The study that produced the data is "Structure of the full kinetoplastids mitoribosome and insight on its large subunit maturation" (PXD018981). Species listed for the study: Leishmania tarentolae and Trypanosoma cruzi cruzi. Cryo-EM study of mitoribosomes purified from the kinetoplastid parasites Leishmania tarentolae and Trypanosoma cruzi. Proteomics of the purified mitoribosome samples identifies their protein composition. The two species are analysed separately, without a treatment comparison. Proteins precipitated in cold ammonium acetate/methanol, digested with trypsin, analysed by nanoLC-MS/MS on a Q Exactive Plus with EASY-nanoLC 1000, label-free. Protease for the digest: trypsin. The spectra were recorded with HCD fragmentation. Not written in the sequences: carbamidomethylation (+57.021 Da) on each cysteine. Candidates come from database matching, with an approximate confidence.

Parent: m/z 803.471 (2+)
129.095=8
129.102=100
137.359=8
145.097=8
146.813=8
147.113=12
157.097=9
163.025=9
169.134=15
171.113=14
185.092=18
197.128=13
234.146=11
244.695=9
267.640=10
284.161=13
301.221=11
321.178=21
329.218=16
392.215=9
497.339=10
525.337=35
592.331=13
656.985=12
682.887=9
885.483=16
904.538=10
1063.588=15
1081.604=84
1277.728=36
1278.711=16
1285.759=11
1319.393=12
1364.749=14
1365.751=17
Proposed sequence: KISPVPVGHVSLASSK [0.99]
Modifications: none
Formula: C72H124N20O21
Cleavages seen: 9 of 15
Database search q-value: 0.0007
Neutral mass: 1604.927 Da
Specificity: one end was not made by the enzyme
Order not shown by the fragments: K1-I2, P4-V5, P6-V7, G8-V10, S11-L12
Fragment assignments:
147.113 y1
234.146 y2
321.178 y3
392.215 y4
592.331 y6
885.483 y9
1081.604 y11
1277.728 y13
1364.749 y14
682.887 y14 2+
329.218 b3
525.337 b5
1285.759 b13
129.102 y1-H2O
1063.588 y11-H2O
301.221 a3
157.097 internal VG
169.134 internal PV-CO
185.092 internal SP
197.128 internal PV
284.161 internal SPV
1365.751 y14 13C